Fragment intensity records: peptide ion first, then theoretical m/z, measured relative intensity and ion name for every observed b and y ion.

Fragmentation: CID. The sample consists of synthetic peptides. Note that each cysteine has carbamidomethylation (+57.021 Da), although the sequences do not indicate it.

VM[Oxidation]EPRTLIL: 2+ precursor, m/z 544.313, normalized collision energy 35
245.186 9 y2
247.111 10 b2
308.213 1 y5++
315.157 1 b5++
356.739 1 y6++
358.270 1 y3
365.681 1 b6++
376.154 10 b3
422.223 33 b7++
459.318 1 y4
473.206 1 b4
478.765 100 b8++
494.778 7 y8++
615.419 1 y5
629.308 2 b5
712.472 24 y6
730.355 2 b6
841.514 30 y7
843.439 38 b7
956.523 20 b8
988.550 1 y8

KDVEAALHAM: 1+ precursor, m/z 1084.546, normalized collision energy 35
343.198 1 b3
358.154 3 y3
471.238 2 y4
472.240 1 b4
542.276 3 y5
543.277 2 b5
613.313 6 y6
614.314 8 b6
727.398 34 b7
742.355 2 y7
841.424 19 y8
864.457 88 b8
935.495 100 b9
956.451 8 y9

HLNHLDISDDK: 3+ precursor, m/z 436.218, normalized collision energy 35
126.079 1 b2++
147.113 9 y1
183.100 1 b3++
189.087 1 y3++
251.630 20 b4++
262.140 100 y2
289.145 1 y5++
308.172 25 b5++
346.659 1 y6++
365.685 55 b6++
377.167 1 y3
403.201 9 y7++
422.227 22 b7++
464.199 12 y4
465.743 9 b8++
471.730 2 y8++
502.252 46 b4
528.751 9 y9++
577.283 21 y5
580.770 35 b10++
585.293 11 y10++
615.336 7 b5
692.310 50 y6
730.363 9 b6
805.394 5 y7
843.447 2 b7
930.479 1 b8
942.453 1 y8
1045.506 1 b9

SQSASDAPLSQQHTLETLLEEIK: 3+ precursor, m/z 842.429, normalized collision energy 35
260.197 1 y2
303.130 1 b3
316.187 1 y5++
374.167 1 b4
389.239 1 y3
423.253 1 y7++
461.199 1 b5
518.282 1 y4
544.316 1 y9++
576.226 2 b6
631.366 2 y5
647.263 3 b7
663.369 1 y11++
669.308 1 b13++
727.398 2 y12++
744.316 1 b8
744.450 1 y6
776.374 2 b15++
791.428 2 y13++
834.944 3 y14++
845.498 1 y7
857.400 1 b9
891.419 1 b17++
891.486 1 y15++
940.012 50 y16++
944.432 1 b10
947.961 2 b18++
974.540 2 y8
975.531 27 y17++
1004.503 1 b19++
1033.044 19 y18++
1072.491 1 b11
1076.560 47 y19++
1087.625 1 y9
1112.079 34 y20++
1155.595 100 y21++
1188.672 1 y10
1190.087 1 b22++
1200.549 1 b12
1219.624 1 y22++
1325.731 1 y11
1337.608 1 b13
1438.656 1 b14
1453.790 1 y12
1581.848 1 y13
1668.880 1 y14
1680.782 1 b16
1781.964 1 y15
1879.017 1 y16

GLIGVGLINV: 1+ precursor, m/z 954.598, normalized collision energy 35
284.197 1 b3
341.218 3 b4
345.213 2 y3
440.287 15 b5
458.297 2 y4
497.308 8 b6
515.319 11 y5
610.392 48 b7
614.387 8 y6
671.409 40 y7
723.476 100 b8
784.493 23 y8
837.519 42 b9
897.577 1 y9

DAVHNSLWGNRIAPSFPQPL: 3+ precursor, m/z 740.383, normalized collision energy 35
229.155 7 y2
269.124 1 b5++
286.140 1 b3
357.213 1 y3
369.182 1 b7++
423.199 1 b4
454.266 7 y4
462.222 1 b8++
537.242 1 b5
563.324 1 y10++
601.334 1 y5
620.346 1 y11++
624.274 1 b6
625.805 1 b11++
648.857 1 y12++
682.347 3 b12++
688.366 1 y6
717.865 25 b13++
766.392 1 b14++
785.419 8 y7
798.438 1 y14++
809.908 2 b15++
841.954 1 y15++
856.456 1 y8
883.442 33 b16++
898.976 1 y16++
923.437 1 b8
931.968 2 b17++
967.505 1 y17++
969.540 1 y9
980.458 1 b9
995.998 100 b18++
1017.039 1 y18++
1044.524 1 b19++
1052.558 1 y19++
1094.501 1 b10
1125.641 1 y10
1239.684 1 y11
1250.603 1 b11
1296.706 1 y12
1363.687 1 b12
1434.724 1 b13

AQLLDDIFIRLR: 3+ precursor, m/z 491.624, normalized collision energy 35
175.119 1 y1
200.103 13 b2
279.198 1 y4++
288.203 1 y2
313.187 5 b3
352.732 1 y5++
409.274 3 y6++
426.271 1 b4
444.304 1 y3
466.787 2 y7++
524.301 8 y8++
541.298 1 b5
557.388 1 y4
580.843 35 y9++
637.385 100 y10++
656.325 1 b6
701.414 1 y11++
769.409 1 b7
817.541 1 y6
916.477 1 b8

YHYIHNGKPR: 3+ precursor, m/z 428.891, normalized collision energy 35
175.119 1 y1
229.148 2 y4++
232.600 1 b3++
272.172 8 y2
286.169 12 y5++
289.142 1 b4++
301.130 54 b2
354.699 20 y6++
357.672 13 b5++
400.267 3 y3
411.241 46 y7++
414.693 9 b6++
443.204 3 b7++
457.288 13 y4
464.193 14 b3
492.772 100 y8++
507.251 7 b8++
555.778 12 b9++
561.302 17 y9++
571.331 16 y5
577.277 2 b4
708.390 3 y6
714.336 7 b5
821.474 1 y7
828.379 1 b6
885.400 1 b7

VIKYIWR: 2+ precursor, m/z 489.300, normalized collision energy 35
175.119 2 y1
213.160 8 b2
309.205 1 b5++
319.176 1 y4++
341.255 3 b3
361.198 8 y2
383.224 100 y5++
402.244 2 b6++
439.766 15 y6++
474.282 23 y3
504.318 8 b4
617.402 3 b5
637.346 77 y4
765.441 64 y5
803.481 3 b6
878.525 2 y6

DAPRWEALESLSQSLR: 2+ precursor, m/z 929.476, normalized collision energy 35
284.124 1 b3
288.203 1 y2
375.235 1 y3
440.225 1 b4
460.246 1 y8++
470.238 1 b8++
503.294 1 y4
516.788 1 y9++
534.759 1 b9++
552.306 1 y10++
578.275 1 b10++
590.326 2 y5
626.305 1 b5
678.333 1 b12++
703.410 1 y6
709.867 1 y12++
742.362 1 b13++
755.347 4 b6
785.878 1 b14++
787.918 5 y13++
790.442 12 y7
826.384 1 b7
836.444 5 y14++
842.420 1 b15++
871.963 100 y15++
919.484 2 y8
939.468 1 b8
1032.568 3 y9
1068.511 5 b9
1103.605 11 y10
1155.543 1 b10
1232.648 3 y11
1268.627 2 b11
1355.659 1 b12
1418.727 5 y12
1483.718 1 b13
1570.750 1 b14
1574.828 1 y13
1671.881 1 y14
1683.834 1 b15